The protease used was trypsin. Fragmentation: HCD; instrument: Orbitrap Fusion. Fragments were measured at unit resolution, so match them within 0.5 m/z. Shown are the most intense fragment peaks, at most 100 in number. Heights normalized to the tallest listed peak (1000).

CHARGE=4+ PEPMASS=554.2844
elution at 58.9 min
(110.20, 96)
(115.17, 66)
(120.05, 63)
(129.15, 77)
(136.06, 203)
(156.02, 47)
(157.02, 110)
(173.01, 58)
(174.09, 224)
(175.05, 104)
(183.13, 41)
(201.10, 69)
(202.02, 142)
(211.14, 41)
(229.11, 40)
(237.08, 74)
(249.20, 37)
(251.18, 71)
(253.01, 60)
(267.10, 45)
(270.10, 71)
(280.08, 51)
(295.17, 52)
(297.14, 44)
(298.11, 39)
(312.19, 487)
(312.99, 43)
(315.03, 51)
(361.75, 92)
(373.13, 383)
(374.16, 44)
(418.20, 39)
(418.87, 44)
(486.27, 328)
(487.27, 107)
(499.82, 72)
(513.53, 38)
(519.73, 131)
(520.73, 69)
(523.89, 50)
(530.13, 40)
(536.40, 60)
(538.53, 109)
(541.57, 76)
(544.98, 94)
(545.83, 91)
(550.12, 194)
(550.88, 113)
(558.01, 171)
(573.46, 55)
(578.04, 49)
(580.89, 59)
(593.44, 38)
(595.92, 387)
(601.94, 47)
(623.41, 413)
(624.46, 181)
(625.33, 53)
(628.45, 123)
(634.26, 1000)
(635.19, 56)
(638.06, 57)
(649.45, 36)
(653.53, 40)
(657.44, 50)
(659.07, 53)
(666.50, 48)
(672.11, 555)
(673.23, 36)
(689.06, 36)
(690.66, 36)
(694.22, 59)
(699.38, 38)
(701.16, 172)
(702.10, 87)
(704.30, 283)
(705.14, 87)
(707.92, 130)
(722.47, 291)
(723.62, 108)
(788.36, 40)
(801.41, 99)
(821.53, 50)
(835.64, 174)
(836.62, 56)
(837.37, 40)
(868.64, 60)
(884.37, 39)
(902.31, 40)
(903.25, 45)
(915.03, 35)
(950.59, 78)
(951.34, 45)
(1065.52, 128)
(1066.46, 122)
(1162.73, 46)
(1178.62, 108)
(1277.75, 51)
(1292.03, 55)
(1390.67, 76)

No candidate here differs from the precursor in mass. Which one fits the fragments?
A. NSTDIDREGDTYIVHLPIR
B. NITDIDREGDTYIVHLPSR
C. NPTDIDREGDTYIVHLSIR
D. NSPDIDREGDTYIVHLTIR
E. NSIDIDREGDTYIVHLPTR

E, namely NSIDIDREGDTYIVHLPTR.

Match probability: 99%
Fragment ions:
Imm-H: 110.20
Imm-Y: 136.06
y1-H2O: 157.02
a2: 174.09
b2: 202.02
b3-H2O: 297.14
y5++: 312.19
b3: 315.03
y3: 373.13
y3 M+1: 374.16
y4: 486.27
y4 M+1: 487.27
y13+++: 519.73
y14+++ or b10++: 558.01
y15+++: 595.92
y5: 623.41
y5 M+1: 624.46
y16+++: 634.26
y17+++: 672.11
y12++: 701.16
y6-H2O: 704.30
y6-H2O M+1: 705.14
y6: 722.47
y6 M+1: 723.62
y7: 835.64
y16++: 950.59